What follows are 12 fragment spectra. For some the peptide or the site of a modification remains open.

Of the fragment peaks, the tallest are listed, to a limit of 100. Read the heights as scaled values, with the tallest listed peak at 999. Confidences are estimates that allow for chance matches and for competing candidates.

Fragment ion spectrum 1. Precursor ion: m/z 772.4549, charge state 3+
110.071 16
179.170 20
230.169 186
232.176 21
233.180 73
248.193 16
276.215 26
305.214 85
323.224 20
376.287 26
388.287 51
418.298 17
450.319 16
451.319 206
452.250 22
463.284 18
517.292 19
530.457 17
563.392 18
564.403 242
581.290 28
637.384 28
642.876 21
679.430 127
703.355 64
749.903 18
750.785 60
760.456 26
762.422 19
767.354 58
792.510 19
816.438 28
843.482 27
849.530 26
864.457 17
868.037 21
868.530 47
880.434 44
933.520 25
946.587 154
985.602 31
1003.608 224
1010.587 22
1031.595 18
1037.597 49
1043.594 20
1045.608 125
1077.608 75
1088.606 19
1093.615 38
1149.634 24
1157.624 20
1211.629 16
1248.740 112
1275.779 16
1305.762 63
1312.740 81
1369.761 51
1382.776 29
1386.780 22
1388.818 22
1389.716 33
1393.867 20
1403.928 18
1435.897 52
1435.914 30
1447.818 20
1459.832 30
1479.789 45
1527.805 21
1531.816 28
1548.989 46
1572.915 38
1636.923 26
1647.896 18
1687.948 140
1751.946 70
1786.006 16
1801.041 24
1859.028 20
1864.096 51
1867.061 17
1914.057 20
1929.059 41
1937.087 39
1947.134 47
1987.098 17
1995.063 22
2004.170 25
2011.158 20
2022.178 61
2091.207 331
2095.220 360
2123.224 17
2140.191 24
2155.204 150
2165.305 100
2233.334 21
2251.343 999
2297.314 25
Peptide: [TMTpro]-M[Oxidation]EGELK[TMTpro]GPGIDIK[TMTpro]
Estimated confidence: 0.99
Formula: C84[13C]21H178N18[15N]6O30S; Theoretical neutral mass: 2314.3388 Da; Protein: AHNAK nucleoprotein (Ahnak, E9Q616); Location: 4188-4200
Peak identities: 305.214 whole tag; 451.319 y1; 452.250 b1; 517.292 b2-CH4SO; 564.403 y2; 581.290 b2; 679.430 y3; 703.355 b4-CH4SO; 762.422 b9^2; 767.354 b4; 792.510 y4; 816.438 b5-CH4SO; 849.530 y5; 868.037 y11^2; 880.434 b5; 946.587 y6; 985.602 y7-H2O; 1003.608 y7; 1248.740 b6-CH4SO; 1305.762 b7-CH4SO; 1312.740 b6; 1369.761 b7; 1435.914 y8; 1459.832 b9-CH4SO; 1548.989 y9; 1572.915 b10-CH4SO; 1636.923 b10; 1687.948 b11-CH4SO; 1751.946 b11; 1801.041 b12-CH4SO; 1864.096 y12

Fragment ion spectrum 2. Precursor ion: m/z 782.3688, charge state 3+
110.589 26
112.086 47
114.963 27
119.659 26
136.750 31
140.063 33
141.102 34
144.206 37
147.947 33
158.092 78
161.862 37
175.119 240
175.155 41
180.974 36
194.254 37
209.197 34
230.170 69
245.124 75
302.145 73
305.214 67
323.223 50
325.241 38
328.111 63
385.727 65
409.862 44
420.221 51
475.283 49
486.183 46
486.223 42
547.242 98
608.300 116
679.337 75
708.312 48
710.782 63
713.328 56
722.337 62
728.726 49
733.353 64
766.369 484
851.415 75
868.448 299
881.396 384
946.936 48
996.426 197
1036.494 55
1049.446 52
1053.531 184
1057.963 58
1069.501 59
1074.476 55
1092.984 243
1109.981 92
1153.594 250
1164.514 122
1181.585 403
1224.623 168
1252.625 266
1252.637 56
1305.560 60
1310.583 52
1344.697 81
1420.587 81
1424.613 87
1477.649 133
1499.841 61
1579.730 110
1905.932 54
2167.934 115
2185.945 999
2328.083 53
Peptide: [TMTpro]-YREDANQAPDDSASTTGSR
Estimated confidence: 0.99
Formula: C88[13C]7H150N28[15N]2O39; Theoretical neutral mass: 2344.0852 Da; Protein: Zinc finger and BTB domain-containing protein 1 (Zbtb1, Q91VL9); Location: 285-303
Peak identities: 112.086 imm R-NH3; 158.092 y1-NH3; 175.119 y1; 245.124 y2-NH3; 302.145 y3-NH3; 305.214 whole tag; 420.221 y4; 486.183 int(PDDSA); 547.242 y11^2; 608.300 y6; 679.337 y7; 766.369 y8; 851.415 b4-NH3; 868.448 b4; 881.396 y9; 996.426 y10; 1036.494 b6-NH3; 1053.531 b6; 1153.594 a7; 1164.514 y12; 1181.585 b7; 1224.623 a8; 1252.625 b8; 1477.649 y15; 1579.730 b11

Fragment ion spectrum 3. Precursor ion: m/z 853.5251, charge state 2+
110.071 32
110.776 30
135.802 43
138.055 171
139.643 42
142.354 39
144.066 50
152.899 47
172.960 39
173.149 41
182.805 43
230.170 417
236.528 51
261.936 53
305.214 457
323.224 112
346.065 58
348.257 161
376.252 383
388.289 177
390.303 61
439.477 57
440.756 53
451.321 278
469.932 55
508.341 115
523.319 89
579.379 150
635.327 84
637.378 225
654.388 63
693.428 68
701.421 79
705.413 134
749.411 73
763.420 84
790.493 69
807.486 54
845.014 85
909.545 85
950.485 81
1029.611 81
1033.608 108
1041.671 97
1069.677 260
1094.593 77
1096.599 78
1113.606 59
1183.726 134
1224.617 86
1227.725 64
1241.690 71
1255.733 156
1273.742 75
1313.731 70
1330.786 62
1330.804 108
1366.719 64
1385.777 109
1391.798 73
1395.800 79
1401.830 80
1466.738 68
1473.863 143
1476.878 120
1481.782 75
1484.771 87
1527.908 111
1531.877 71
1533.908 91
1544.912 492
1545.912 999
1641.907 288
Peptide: [TMTpro]-AFNK[TMTpro]GEK[TMTpro]
Estimated confidence: 0.70
Peak identities: 305.214 whole tag; 348.257 a1; 376.252 b1; 451.321 y1; 523.319 b2; 637.378 y3; 845.014 precursor-NH3^2; 1041.671 a4; 1069.677 b4; 1183.726 y5; 1255.733 b6; 1330.804 y6

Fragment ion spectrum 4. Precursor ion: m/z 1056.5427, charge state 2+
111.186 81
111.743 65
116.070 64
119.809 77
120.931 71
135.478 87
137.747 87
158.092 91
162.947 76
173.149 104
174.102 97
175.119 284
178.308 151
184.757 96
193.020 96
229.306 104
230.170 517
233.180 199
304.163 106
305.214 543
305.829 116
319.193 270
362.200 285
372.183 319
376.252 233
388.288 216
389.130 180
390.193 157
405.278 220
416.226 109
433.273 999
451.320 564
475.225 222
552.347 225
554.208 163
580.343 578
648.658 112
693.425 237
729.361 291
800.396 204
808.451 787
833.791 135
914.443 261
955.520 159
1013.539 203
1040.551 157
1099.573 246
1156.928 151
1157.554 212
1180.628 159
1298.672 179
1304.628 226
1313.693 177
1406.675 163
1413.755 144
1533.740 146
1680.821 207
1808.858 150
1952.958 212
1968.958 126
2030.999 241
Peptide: [+304.2071]-QFLDFGSVNAC[+45.9877]EK[+304.2071]
Estimated confidence: 0.90
Protein: [Pyruvate dehydrogenase (acetyl-transferring)] kinase isozyme 1, mitochondrial (Pdk1, Q8BFP9); Location: 61-73
Peak identities: 305.214 whole tag; 405.278 a1; 433.273 b1; 451.320 y1; 552.347 a2; 580.343 b2; 693.425 b3; 729.361 y3; 800.396 y4; 808.451 b4; 914.443 y5; 955.520 b5; 1099.573 b7; 1157.554 y8; 1180.628 b8-H2O; 1304.628 y9

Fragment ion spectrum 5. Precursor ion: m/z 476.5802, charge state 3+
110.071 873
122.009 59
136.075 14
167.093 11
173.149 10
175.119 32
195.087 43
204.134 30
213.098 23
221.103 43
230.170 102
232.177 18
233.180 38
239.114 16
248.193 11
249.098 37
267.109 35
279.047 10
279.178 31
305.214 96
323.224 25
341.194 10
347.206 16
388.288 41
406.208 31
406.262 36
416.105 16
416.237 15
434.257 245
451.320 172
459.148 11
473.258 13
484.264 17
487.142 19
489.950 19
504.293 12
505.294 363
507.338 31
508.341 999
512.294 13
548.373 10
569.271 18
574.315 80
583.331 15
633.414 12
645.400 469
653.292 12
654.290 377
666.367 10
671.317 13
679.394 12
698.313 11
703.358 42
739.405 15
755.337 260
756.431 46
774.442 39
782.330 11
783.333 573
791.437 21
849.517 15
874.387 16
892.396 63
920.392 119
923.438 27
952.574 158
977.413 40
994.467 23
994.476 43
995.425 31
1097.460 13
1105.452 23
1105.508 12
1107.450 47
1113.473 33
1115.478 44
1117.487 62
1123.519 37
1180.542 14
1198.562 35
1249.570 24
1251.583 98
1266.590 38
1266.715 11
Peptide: [+304.2071]-EAC[+45.9877]EHGK[+304.2071]
Estimated confidence: 0.90
Protein: Actin filament-associated protein 1-like 1 (Afap1l1, Q8BZI0); Location: 367-373
Peak identities: 110.071 imm H; 167.093 int(HG-CO); 195.087 int(HG); 239.114 int(EH-CO); 249.098 int(EH-H2O); 267.109 int(EH); 279.047 int(C[+45.9877]E); 305.214 whole tag; 406.262 a1; 416.105 int(C[+45.9877]EH); 434.257 b1; 451.320 y1; 487.142 int(AC[+45.9877]EH); 505.294 b2; 508.341 y2; 645.400 y3; 654.290 b3; 755.337 a4; 756.431 y4-H2O; 774.442 y4; 783.333 b4; 892.396 a5; 920.392 b5; 923.438 y5; 977.413 b6; 994.476 y6

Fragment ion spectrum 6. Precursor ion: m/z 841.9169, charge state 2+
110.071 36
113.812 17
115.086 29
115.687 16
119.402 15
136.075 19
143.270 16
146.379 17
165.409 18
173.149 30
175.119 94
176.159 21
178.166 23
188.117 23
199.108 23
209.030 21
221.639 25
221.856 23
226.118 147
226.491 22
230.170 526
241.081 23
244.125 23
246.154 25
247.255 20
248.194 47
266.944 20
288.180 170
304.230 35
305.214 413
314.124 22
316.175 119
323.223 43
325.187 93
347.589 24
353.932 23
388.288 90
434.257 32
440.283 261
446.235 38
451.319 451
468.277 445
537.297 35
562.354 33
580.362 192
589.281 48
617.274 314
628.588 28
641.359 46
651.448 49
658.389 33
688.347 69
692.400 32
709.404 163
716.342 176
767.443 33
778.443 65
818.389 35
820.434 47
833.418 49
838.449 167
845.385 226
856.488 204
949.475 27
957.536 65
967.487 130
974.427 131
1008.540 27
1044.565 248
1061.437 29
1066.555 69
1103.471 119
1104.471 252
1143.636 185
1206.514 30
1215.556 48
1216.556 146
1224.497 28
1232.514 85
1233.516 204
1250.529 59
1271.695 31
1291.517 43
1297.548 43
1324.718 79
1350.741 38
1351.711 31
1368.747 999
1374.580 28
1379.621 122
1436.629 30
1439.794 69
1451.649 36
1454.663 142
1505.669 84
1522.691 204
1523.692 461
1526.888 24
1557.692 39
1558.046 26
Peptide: [+304.2071]-YC[+45.9877]VEEEEK[+304.2071]
Estimated confidence: 0.90
Protein: General transcription factor II-I (Gtf2i, Q9ESZ8); Location: 79-86
Peak identities: 136.075 imm Y; 305.214 whole tag; 440.283 a1; 451.319 y1; 468.277 b1; 562.354 y2-H2O; 580.362 y2; 589.281 a2; 617.274 b2; 688.347 a3; 709.404 y3; 716.342 b3; 820.434 y4-H2O; 838.449 y4; 845.385 b4; 949.475 y5-H2O; 967.487 y5; 974.427 b5; 1066.555 y6; 1103.471 b6; 1215.556 y7; 1232.514 b7

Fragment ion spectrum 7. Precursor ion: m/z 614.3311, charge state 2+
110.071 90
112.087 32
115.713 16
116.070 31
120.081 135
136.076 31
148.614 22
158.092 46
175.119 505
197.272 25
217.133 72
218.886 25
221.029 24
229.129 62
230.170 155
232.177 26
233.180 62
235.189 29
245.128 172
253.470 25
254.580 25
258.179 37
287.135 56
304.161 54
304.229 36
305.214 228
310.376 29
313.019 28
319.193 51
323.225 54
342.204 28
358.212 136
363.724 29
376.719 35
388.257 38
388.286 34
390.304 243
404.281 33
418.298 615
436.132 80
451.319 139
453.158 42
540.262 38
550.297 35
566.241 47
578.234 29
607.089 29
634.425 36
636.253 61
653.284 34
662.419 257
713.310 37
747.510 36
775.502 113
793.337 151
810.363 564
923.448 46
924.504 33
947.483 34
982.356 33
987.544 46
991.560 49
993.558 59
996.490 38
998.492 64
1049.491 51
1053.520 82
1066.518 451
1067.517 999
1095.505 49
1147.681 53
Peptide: [+304.2071]-LPFIC[+45.9877]ER
Estimated confidence: 0.90
Protein: Lymphocyte antigen 75 (Ly75, Q60767); Location: 927-933
Peak identities: 112.087 imm R-NH3; 120.081 imm F; 158.092 y1-NH3; 175.119 y1; 217.133 int(PF-CO); 245.128 int(PF); 287.135 y2-NH3; 304.161 y2; 305.214 whole tag; 358.212 int(PFI); 390.304 a1; 418.298 b1; 436.132 y3-NH3; 453.158 y3; 566.241 y4; 634.425 a3; 636.253 int(PFIC[+45.9877]E); 662.419 b3; 713.310 y5; 747.510 a4; 775.502 b4; 793.337 y6-NH3; 810.363 y6; 924.504 b5

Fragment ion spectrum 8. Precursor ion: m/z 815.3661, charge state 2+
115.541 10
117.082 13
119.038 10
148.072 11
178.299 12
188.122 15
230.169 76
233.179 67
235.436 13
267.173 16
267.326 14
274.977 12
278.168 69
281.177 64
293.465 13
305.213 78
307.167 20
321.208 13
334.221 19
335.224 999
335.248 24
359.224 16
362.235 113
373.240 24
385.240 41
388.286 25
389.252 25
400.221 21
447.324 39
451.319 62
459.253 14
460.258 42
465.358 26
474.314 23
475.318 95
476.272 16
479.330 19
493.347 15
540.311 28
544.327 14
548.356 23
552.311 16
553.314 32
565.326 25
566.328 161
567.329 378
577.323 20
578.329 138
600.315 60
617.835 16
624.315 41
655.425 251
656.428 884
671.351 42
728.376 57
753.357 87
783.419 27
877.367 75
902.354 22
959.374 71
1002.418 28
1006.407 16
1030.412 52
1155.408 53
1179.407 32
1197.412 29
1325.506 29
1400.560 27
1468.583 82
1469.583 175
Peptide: [+304.2071]-GIC[+45.9877]EC[+45.9877]GAC[+45.9877]K[+304.2071]
Estimated confidence: 0.90
Protein: Integrin beta-1 (Itgb1, P09055); Location: 611-619
Peak identities: 305.213 whole tag; 362.235 b1; 447.324 a2; 451.319 y1; 475.318 b2; 600.315 y2; 624.315 b3; 671.351 y3; 728.376 y4; 753.357 b4; 877.367 y5; 902.354 b5; 959.374 b6; 1002.418 a7; 1006.407 y6; 1030.412 b7; 1155.408 y7; 1179.407 b8

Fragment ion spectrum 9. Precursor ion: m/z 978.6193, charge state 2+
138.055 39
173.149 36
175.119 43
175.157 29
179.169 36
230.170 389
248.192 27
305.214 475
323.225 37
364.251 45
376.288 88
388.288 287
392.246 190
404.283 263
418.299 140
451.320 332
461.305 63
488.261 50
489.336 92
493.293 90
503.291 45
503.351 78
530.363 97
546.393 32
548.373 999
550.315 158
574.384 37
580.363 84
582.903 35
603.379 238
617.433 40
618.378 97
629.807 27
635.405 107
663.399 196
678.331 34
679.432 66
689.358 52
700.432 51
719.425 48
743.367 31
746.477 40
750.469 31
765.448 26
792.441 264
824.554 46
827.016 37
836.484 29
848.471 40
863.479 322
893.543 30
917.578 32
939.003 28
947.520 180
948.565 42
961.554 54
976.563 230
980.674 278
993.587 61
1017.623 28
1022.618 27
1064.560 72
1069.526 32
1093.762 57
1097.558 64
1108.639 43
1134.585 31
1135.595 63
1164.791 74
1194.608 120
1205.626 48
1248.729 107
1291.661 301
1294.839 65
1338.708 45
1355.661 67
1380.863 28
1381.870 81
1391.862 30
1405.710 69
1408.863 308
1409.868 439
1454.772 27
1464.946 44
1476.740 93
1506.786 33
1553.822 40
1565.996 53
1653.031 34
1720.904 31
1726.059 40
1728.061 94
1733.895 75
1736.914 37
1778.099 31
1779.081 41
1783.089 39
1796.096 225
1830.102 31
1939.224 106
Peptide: [TMTpro]-STGIEAIK[TMTpro]PK[TMTpro]
Estimated confidence: 0.99
Formula: C70[13C]21H157N15[15N]6O24; Theoretical neutral mass: 1955.2237 Da; Protein: Complement factor H (Cfh, P06909); Location: 757-766
Peak identities: 305.214 whole tag; 364.251 a1; 392.246 b1; 451.320 y1; 493.293 b2; 530.363 y2-H2O; 548.373 y2; 550.315 b3; 574.384 y5-NH3^2; 582.903 y5^2; 617.433 int(AIK[TMTpro]); 635.405 a4; 663.399 b4; 746.477 int(EAIK[TMTpro]); 792.441 b5; 863.479 b6; 948.565 a7; 976.563 b7; 980.674 y3; 1093.762 y4; 1164.791 y5; 1380.863 a8; 1408.863 b8; 1409.868 b8 isotope

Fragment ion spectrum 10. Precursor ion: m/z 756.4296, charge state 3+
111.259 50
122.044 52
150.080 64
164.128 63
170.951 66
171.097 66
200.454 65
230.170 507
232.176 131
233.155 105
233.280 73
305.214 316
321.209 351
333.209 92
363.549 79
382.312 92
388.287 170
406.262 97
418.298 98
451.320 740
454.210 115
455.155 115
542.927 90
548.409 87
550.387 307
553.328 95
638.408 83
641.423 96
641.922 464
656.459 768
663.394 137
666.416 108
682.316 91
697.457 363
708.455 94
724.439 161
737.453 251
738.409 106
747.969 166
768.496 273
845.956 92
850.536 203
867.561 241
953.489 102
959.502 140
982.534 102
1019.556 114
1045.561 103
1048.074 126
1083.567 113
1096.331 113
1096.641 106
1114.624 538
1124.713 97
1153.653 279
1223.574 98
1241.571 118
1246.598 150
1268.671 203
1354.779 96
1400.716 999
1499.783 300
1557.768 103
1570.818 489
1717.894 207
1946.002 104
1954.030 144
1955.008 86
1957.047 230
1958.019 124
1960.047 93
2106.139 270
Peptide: [+304.2071]-C[+45.9877]LK[+304.2071]DGGGDVAFVK[+304.2071]
Estimated confidence: 0.90
Peak identities: 305.214 whole tag; 451.320 y1; 454.210 b1; 550.387 y2; 697.457 y3; 768.496 y4; 850.536 y5-NH3; 867.561 y5; 1096.641 y8; 1114.624 b4; 1153.653 y9; 1268.671 y10; 1400.716 b8; 1499.783 b9; 1570.818 b10; 1717.894 b11

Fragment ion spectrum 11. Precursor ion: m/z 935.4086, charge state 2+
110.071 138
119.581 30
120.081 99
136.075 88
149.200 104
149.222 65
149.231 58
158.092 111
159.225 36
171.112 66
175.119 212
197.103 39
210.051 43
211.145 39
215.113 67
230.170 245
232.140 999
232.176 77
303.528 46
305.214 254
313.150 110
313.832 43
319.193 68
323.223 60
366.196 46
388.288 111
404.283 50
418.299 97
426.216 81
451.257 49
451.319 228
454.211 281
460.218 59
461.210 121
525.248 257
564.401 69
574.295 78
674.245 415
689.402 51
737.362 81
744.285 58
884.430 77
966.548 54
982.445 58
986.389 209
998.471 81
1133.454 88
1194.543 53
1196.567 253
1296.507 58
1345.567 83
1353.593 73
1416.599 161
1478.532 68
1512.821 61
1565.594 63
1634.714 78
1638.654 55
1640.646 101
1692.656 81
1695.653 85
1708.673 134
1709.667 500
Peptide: [+304.2071]-C[+45.9877]AC[+45.9877]PTNFYLGGDGR
Estimated confidence: 0.90
Protein: Prolow-density lipoprotein receptor-related protein 1 (Lrp1, Q91ZX7); Location: 3316-3329
Peak identities: 120.081 imm F; 136.075 imm Y; 158.092 y1-NH3; 171.112 int(LG); 175.119 y1; 215.113 y2-NH3; 232.140 y2; 305.214 whole tag; 313.150 int(PTN); 426.216 a1; 454.211 b1; 460.218 int(PTNF); 461.210 y5; 525.248 b2; 574.295 y6; 674.245 b3; 737.362 y7; 884.430 y8; 986.389 b6; 998.471 y9; 1133.454 b7; 1196.567 y11; 1296.507 b8; 1345.567 y12; 1416.599 y13

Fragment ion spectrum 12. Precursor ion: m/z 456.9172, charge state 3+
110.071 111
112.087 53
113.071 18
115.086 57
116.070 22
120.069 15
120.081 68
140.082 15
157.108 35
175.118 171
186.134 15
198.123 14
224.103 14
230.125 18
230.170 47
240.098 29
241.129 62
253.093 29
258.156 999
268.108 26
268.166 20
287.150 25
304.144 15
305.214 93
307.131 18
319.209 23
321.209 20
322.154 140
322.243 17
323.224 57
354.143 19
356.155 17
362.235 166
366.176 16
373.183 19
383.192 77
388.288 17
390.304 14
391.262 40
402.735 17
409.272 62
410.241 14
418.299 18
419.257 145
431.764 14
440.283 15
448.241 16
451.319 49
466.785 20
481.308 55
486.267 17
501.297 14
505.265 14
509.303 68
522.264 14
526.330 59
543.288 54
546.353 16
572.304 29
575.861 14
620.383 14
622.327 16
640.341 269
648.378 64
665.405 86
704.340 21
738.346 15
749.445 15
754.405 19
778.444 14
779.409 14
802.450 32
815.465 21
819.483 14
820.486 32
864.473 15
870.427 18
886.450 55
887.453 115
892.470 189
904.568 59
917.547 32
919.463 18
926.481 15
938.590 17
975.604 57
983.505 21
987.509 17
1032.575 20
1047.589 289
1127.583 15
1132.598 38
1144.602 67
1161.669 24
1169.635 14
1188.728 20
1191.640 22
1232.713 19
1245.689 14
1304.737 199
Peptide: [TMTpro]-GFRPGLDM[Oxidation]R
Estimated confidence: 0.99
Formula: C53[13C]7H98N16[15N]2O16S; Theoretical neutral mass: 1367.7304 Da; Protein: Liprin-beta-1 (Ppfibp1, Q8C8U0); Location: 899-907
Peak identities: 112.087 imm R-NH3; 120.081 imm F; 157.108 y1-H2O; 175.118 y1; 258.156 y2-CH4SO; 268.166 int(PGL); 304.144 y5^2; 305.214 whole tag; 322.154 y2; 362.235 b1; 373.183 y3-CH4SO; 383.192 int(PGLD); 410.241 b5^2; 466.785 b6^2; 481.308 a2; 486.267 y4-CH4SO; 509.303 b2; 543.288 y5-CH4SO; 640.341 y6-CH4SO; 648.378 b3-NH3; 665.405 b3; 704.340 y6; 802.450 b5-NH3; 819.483 b5; 1047.589 b7

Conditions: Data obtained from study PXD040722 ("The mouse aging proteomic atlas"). Origin (species): Mus musculus. Proteomic atlas of aging across eight mouse tissues (aorta, brain, heart, kidney, liver, lung, gastrocnemius muscle, abdominal skin) from male mice aged 6, 15, 24 and 30 months, with 4 biological replicates per age. Whole-tissue lysates and, for five tissues, a low-soluble protein-enriched fraction were analysed with TMT16plex labelling, so each multiplexed run combines all ages. enzyme=trypsin. For these measurements the instrument was Orbitrap Fusion Lumos.